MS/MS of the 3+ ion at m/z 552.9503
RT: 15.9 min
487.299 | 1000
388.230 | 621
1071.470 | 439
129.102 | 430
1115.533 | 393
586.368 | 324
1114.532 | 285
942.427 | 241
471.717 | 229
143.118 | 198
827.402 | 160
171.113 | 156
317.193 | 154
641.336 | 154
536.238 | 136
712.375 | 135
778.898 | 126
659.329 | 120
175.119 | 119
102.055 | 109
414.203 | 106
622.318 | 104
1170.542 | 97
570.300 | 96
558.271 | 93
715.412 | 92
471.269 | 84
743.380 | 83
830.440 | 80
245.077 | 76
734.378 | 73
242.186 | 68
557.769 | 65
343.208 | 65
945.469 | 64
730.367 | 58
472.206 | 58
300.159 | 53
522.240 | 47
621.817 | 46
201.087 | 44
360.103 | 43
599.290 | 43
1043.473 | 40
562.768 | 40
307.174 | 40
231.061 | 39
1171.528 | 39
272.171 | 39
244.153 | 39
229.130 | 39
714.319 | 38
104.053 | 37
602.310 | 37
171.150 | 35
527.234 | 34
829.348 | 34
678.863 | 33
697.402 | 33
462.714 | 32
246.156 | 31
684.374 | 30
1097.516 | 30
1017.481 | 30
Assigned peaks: 102.055 is imm(E) | 143.118 is a2 | 171.113 is b2 | 175.119 is y1 | 229.130 is y2-17 | 231.061 is internal-DD | 244.153 is y5^2 | 245.077 is internal-DE | 246.156 is y2 | 317.193 is y3 | 360.103 is internal-DDE | 388.230 is y4 | 414.203 is b8^2 | 462.714 is b9-18^2 | 471.717 is b9^2 | 487.299 is y5 | 527.234 is b10-18^2 | 536.238 is b10^2 | 570.300 is b5 | 586.368 is y6 | 641.336 is b6 | 684.374 is a7 | 697.402 is y7-18 | 712.375 is b7 | 715.412 is y7 | 827.402 is b8 | 830.440 is y8 | 942.427 is b9 | 945.469 is y9 | 1043.473 is a10 | 1071.470 is b10 | 1170.542 is b11
Interpretation: LGRQDAADDEVVAAAR - 0.99
Mods: none
Chemical formula: C67H113N23O26
Monoisotopic mass: 1655.8227 Da
Precursor mass error: +3.8 ppm
Intensity explained: 65%
Backbone bonds with an ion: 12 of 15
Likely co-fragmented peptide: VAELKPGTEAGMQAPR, 3+, precursor 552.29. Ions: 272.171 is y2 | 343.208 is y3 | 471.269 is y4 | 602.310 is y5 | 659.329 is y6 | 730.367 is y7 | 1017.481 is y10 | 1114.532 is y11

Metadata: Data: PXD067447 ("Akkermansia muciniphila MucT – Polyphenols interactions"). Origin (species): Akkermansia muciniphila ATCC BAA-835. Recorded for this sample: strain: MucT (ATCC BAA-835); material: cells; medium: basal medium; treatment: vehicle control; time: 12 h. The protease used was trypsin. Fragmentation was carried out by HCD, with Orbitrap Exploris 480 as the instrument.